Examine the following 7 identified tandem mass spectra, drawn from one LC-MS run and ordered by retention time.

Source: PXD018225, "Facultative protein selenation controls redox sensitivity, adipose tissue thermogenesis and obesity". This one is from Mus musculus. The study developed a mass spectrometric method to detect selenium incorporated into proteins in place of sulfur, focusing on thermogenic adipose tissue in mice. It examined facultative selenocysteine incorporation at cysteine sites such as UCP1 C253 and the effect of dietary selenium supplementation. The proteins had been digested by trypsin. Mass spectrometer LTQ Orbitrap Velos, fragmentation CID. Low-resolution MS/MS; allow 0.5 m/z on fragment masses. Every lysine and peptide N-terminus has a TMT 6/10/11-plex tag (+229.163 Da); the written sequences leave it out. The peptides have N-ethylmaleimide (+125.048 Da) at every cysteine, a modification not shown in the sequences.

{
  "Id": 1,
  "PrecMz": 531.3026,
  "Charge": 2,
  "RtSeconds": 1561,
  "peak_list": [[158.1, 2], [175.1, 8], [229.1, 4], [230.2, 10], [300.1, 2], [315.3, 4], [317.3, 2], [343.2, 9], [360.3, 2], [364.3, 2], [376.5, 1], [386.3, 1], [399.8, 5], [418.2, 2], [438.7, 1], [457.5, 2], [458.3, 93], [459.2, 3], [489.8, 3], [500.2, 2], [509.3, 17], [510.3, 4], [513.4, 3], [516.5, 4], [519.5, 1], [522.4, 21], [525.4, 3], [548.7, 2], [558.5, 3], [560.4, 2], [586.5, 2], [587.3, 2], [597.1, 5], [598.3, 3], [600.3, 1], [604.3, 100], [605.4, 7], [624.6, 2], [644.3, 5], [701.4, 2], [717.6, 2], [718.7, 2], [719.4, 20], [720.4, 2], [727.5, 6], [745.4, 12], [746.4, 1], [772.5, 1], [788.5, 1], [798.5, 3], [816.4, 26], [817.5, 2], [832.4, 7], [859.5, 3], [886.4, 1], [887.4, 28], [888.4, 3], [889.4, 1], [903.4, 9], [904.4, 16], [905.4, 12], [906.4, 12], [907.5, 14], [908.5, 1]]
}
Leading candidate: IDWTAAR
Match probability: 0.99
Chemical formula: C45[13C]4H77N12[15N]O13 | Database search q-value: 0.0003 | Species: Mus musculus
Marked peaks:
  604.3 y5
  458.3 b2
  887.4 b6
  816.4 b5
  522.4 prec-H2O(2+)
  719.4 y6
  745.4 b4
  343.2 b1
  175.1 y1
  605.4 y5 13C
  727.5 b4-H2O
  644.3 b3
  229.1 y2-NH3
  315.3 a1
  798.5 b5-H2O
  459.2 b2 13C
  888.4 b6 13C
  859.5 a6
  418.2 y4
  300.1 y3-NH3
  817.5 b5 13C
  720.4 y6 13C
  746.4 b4 13C

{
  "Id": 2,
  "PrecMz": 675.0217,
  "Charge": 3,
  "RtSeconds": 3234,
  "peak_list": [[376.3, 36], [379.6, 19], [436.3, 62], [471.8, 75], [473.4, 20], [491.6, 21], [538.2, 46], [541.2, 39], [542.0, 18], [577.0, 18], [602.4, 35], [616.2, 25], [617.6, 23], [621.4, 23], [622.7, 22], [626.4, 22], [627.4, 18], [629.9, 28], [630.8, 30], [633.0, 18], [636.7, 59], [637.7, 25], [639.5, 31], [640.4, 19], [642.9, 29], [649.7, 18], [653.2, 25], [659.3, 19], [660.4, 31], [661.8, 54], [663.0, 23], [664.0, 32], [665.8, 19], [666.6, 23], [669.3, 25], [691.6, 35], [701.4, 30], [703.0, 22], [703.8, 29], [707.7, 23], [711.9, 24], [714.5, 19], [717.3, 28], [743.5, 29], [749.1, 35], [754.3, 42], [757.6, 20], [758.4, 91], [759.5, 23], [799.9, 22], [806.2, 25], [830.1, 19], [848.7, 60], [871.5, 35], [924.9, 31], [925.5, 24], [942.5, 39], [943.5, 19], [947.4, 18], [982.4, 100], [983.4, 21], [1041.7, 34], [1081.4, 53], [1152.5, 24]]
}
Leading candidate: TTGLVGLAVCDTPHER
Match probability: 0.99
Chemical formula: C84[13C]4H144N23[15N]O28S | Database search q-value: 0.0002 | Species: Mus musculus
Marked peaks:
  982.4 y7
  758.4 b6
  471.8 b8(2+)
  661.8 y11(2+)
  1081.4 y8
  538.2 y4
  754.3 y6
  541.2 y8(2+)
  942.5 b8
  602.4 b4
  871.5 b7
  1041.7 b9
  924.9 b15(2+)
  701.4 b5
  743.5 b12(2+)
  669.3 prec-H2O(3+)
  1152.5 y9
  759.5 b6 13C
  626.4 b10-H2O(2+)
  491.6 y7(2+)
  983.4 y7 13C
  943.5 b8 13C
  577.0 y9(2+)

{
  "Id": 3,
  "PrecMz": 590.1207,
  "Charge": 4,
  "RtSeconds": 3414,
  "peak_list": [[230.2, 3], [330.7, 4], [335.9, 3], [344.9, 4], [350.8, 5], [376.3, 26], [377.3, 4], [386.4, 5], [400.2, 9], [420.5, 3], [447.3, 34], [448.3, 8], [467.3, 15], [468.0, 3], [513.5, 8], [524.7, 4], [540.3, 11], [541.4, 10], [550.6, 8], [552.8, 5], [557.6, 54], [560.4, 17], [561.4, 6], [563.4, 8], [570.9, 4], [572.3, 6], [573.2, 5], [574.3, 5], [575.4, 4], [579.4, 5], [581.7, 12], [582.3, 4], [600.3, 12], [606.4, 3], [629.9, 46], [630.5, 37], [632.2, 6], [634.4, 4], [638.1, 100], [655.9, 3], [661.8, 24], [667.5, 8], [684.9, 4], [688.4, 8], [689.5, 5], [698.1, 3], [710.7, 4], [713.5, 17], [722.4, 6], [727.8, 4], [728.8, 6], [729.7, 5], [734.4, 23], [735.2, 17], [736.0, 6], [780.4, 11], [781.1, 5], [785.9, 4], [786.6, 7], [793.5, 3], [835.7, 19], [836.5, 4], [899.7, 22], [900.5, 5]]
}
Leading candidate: YGIPIGAKPTNVQLAK
Match probability: 0.99
Chemical formula: C101[13C]12H188N23[15N]3O27 | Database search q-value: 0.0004 | Species: Mus musculus
Marked peaks:
  629.9 b8(2+)
  447.3 y2
  376.3 y1
  899.7 b13(2+)
  835.7 b12(2+)
  560.4 y3
  563.4 b3
  688.4 y4
  448.3 y2 13C
  561.4 y3 13C
  785.9 b11(2+)
  377.3 y1 13C

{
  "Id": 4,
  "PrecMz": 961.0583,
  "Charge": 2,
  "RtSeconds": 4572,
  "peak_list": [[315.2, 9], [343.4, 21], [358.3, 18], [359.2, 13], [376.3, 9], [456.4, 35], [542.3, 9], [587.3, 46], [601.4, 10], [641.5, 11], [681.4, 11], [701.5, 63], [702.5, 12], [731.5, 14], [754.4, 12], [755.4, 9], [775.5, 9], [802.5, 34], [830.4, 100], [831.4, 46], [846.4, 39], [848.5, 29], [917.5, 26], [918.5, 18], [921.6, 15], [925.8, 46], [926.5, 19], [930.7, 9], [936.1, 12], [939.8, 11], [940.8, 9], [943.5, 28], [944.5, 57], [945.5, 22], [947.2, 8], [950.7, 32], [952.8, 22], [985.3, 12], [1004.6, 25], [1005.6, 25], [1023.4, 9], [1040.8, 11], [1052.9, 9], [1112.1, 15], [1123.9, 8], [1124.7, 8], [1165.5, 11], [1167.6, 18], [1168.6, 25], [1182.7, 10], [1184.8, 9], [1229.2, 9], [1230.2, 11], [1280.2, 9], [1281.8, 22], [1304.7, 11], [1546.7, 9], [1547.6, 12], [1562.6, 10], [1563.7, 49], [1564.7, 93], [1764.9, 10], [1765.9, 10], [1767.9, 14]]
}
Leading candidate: QPSVIYSWIQNK
Match probability: 0.90
Chemical formula: C84[13C]8H143N19[15N]2O23 | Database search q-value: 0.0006 | Species: Mus musculus
Marked peaks:
  1563.7 y11
  917.5 y5 or b6
  1004.6 y6 or b7
  1167.6 y7
  358.3 b1
  731.5 y4
  754.4 b5
  641.5 b4
  681.4 y9-H2O(2+)
  601.4 y3-NH3
  376.3 y1
  542.3 b3

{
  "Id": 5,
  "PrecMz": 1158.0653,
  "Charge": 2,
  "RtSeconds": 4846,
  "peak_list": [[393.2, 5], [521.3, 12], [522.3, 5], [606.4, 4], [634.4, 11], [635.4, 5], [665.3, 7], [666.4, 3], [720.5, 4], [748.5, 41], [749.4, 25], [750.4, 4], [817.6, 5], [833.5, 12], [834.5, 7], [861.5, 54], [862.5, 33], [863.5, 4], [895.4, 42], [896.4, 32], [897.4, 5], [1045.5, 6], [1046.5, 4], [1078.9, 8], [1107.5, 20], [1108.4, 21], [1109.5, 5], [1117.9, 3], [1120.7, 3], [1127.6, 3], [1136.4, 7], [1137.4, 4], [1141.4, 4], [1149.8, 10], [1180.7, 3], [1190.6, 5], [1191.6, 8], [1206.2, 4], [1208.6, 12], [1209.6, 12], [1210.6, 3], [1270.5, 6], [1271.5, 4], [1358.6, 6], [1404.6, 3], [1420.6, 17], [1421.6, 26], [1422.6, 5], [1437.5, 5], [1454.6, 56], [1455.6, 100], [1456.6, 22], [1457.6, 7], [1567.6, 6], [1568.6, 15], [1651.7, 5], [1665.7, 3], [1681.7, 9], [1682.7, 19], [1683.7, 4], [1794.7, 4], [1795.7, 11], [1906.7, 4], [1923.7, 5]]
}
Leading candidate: YQLNLPSYPDTECVYR
Match probability: 0.99
Chemical formula: C102[13C]4H156N23[15N]O32S | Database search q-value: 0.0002 | Species: Mus musculus
Marked peaks:
  1454.6 y11
  861.5 b5
  895.4 y6
  748.5 b4
  862.5 b5 13C
  749.4 b4 13C
  1107.5 y8
  1420.6 b10
  521.3 b2
  833.5 a5
  1208.6 b8
  634.4 b3
  1149.8 prec-NH3(2+)
  1681.7 y13
  1191.6 b8-NH3
  665.3 y4
  1567.6 y12
  1045.5 b7
  1270.5 y9
  1190.6 b8-H2O
  393.2 b1
  635.4 b3 13C
  522.3 b2 13C
  1437.5 y11-NH3
  1271.5 y9 13C
  1794.7 y14
  720.5 a4
  1046.5 b7 13C
  606.4 a3
  1180.7 a8
  666.4 y4 13C

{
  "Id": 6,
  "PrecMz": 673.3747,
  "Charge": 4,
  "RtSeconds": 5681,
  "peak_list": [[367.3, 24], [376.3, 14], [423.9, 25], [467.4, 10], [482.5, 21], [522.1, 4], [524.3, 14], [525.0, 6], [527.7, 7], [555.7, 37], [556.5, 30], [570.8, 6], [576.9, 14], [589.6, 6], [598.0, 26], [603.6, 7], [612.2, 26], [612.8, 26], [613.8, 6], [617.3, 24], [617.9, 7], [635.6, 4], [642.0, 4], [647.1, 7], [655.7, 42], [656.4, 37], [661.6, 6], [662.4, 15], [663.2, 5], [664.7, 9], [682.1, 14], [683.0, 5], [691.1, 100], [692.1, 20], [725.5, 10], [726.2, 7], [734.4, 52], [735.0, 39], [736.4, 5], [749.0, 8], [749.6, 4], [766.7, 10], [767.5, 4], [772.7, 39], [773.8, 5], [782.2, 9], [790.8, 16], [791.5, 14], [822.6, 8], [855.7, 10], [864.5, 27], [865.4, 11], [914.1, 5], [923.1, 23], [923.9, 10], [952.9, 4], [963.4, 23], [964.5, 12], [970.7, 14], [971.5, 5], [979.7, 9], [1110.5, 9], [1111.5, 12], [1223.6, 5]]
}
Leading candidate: FDGGEEVFLSGEFNSLKK
Match probability: 0.99
Chemical formula: C115[13C]12H195N24[15N]3O36 | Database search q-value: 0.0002 | Species: Mus musculus
Marked peaks:
  691.1 y8(2+)
  734.4 y9(2+)
  655.7 b10(2+)
  555.7 b8(2+)
  864.5 y11(2+) or b6
  612.2 b9(2+)
  598.0 y6(2+)
  423.9 y3(2+)
  367.3 y2(2+)
  963.4 b7
  923.1 b15(2+)
  790.8 y10(2+)
  662.4 y7(2+)
  524.3 y5(2+)
  576.9 y11(3+)
  376.3 y1
  964.5 b7 13C
  467.4 y4(2+)
  725.5 y9-H2O(2+)
  1110.5 b8
  979.7 b16(2+)
  749.0 b12(2+)
  527.7 y10(3+)
  1223.6 b9

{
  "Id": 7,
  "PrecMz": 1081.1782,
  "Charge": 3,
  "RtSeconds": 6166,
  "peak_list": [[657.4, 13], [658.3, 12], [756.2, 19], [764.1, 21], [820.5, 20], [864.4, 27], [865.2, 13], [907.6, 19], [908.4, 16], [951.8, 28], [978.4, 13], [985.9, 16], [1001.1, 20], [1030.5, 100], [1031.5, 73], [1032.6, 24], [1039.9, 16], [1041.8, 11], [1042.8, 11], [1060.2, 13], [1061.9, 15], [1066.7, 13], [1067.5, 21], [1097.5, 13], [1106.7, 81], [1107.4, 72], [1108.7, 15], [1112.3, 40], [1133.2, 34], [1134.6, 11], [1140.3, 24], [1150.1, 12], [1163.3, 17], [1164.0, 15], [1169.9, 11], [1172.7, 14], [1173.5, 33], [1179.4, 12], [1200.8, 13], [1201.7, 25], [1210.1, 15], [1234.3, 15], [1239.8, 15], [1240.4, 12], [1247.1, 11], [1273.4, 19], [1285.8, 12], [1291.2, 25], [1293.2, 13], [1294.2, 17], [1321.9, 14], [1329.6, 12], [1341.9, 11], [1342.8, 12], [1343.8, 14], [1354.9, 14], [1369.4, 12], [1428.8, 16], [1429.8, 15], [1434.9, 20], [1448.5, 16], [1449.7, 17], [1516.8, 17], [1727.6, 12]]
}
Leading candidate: NLEAPYIPDVSSPSDTSNFDVDDDMLR
Match probability: 0.90
Chemical formula: C136[13C]4H214N33[15N]O52S | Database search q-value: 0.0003 | Species: Mus musculus
Marked peaks:
  1030.5 b7
  1106.7 y20(2+)
  1031.5 b7 13C
  1107.4 y9-H2O
  764.1 y6
  907.6 y16(2+)
  1163.3 y21(2+)
  1449.7 y26(2+)
  1428.8 b11
  1239.8 b21(2+)
  1429.8 b11 13C
  1354.9 b23(2+)
  1293.2 y23(2+)
  657.4 b4
  978.4 y8
  1341.9 b10